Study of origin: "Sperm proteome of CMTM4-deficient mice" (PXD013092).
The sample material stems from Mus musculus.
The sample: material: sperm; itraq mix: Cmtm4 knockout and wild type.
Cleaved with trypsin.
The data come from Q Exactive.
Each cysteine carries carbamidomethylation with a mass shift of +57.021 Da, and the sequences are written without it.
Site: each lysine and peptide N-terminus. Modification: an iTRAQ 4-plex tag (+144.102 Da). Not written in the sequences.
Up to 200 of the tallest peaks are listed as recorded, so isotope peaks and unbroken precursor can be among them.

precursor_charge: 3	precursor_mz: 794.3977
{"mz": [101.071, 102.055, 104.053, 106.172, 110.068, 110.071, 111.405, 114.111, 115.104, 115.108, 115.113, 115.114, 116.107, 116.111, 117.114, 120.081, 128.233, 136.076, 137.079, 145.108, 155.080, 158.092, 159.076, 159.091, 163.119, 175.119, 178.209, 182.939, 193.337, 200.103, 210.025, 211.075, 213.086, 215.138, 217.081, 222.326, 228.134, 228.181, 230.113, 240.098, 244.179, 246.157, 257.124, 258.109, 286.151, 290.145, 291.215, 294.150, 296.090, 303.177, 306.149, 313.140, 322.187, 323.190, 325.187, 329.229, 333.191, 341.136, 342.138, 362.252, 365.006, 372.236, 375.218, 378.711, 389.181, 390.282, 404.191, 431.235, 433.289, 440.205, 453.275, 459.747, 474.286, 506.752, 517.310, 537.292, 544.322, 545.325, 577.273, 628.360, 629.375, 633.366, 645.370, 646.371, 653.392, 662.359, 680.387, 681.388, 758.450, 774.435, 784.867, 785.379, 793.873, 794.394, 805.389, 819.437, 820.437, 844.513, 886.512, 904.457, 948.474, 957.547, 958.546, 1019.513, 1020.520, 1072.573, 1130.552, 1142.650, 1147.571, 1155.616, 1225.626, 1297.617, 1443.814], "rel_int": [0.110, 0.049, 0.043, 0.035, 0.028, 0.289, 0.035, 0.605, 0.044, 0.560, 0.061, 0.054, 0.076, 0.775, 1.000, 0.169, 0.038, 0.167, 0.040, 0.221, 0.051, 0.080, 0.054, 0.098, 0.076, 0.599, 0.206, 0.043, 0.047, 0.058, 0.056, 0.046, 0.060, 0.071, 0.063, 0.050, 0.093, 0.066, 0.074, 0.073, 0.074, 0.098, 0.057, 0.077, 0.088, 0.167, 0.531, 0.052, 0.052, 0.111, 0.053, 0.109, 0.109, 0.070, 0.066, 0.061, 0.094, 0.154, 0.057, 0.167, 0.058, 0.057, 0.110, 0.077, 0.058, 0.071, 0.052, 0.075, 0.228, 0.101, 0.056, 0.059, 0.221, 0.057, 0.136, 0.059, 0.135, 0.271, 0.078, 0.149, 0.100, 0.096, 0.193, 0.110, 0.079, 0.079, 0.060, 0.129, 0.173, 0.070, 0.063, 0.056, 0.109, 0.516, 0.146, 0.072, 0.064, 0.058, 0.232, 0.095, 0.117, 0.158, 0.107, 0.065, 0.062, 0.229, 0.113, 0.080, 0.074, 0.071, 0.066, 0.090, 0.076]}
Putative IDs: {"VMVATQQEMM[+15.9949]DAQLTLQQR": "50%", "VMVATQQEM[+15.9949]MDAQLTLQQR": "50%"}
The fragments leave the site open.
Matched peaks, taking the likeliest candidate: 175.119 [y(1)]; 303.177 [y(2)]; 431.235 [y(3)]; 544.322 [y(4)]; 645.370 [y(5)]; 758.450 [y(6)]; 886.512 [y(7)]; 957.547 [y(8)]; 1072.573 [y(9)]; 244.179 [b(1)]; 375.218 [b(2)]; 474.286 [b(3)]; 545.325 [b(4)]; 774.435 [b(6)]; 158.092 [y(1)-17]; 286.151 [y(2)-17]; 1155.616 [y(10)-64]; 628.360 [b(5)-18]; 794.394 [precursor^3]; 101.071 [Imm-Q]; 102.055 [Imm-E]; 104.053 [Imm-M]; 145.108 [intact tag]; 114.111 [reporter]; 115.104 [reporter]; 115.108 [reporter]; 115.113 [reporter]; 115.114 [reporter]; 116.107 [reporter]; 116.111 [reporter]; 117.114 [reporter]; 646.371 [y(5) M+1]; 958.546 [y(8) M+1]